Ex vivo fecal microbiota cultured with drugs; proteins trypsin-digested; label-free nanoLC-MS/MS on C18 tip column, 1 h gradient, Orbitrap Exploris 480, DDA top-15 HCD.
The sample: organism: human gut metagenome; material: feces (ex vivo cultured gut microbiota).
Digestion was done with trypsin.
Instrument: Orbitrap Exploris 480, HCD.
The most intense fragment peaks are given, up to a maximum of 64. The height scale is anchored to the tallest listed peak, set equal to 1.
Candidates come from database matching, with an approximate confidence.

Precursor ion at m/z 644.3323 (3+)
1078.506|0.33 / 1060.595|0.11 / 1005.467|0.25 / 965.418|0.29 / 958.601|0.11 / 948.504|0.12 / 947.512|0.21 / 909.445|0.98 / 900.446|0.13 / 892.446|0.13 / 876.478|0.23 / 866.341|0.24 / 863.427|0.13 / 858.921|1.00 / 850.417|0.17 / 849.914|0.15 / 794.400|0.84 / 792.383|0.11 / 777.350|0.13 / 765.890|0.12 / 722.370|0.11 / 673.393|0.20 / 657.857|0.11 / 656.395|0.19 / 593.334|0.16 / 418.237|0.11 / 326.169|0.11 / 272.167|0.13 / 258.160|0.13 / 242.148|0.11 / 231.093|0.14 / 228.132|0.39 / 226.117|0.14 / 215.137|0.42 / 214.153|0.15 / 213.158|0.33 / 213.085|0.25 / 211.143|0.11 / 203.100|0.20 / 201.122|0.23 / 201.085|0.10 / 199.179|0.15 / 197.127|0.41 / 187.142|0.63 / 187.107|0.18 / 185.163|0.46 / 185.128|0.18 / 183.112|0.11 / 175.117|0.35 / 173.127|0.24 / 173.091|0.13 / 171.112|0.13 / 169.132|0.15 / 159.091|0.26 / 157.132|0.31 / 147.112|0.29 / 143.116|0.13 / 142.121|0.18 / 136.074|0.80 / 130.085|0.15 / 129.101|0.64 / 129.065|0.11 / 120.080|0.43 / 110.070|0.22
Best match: ITEGSEEQRIDAAIAATR
Probability: 99%
Close rivals: none close
Mods: none
Elemental formula: C79H135N25O31
Mass error: -0.3 ppm
Cleavages seen: 10 of 17
Measured neutral mass: 1929.975 Da
Cleavage: one end was not made by the enzyme
Order not fixed by the main ion series: Q8-D11, A12-I14, A15-T17
Ion assignments:
- y1 +R, 175.117
- y4 +AAT, 418.237
- y7 +AAI, 673.393
- y11^2, 593.334
- y12^2 +E, 657.857
- y13^2 +E, 722.370
- y14^2 +S, 765.890
- y15^2 +G, 794.400
- y16^2 +E, 858.921
- y17^2 +T, 909.445
- b2 +IT, 215.137
- y16-H2O^2, 849.914
- y16-NH3^2, 850.417
- y17-H2O^2, 900.446
- b2-H2O, 197.127
- b3-H2O, 326.169
- a2, 187.142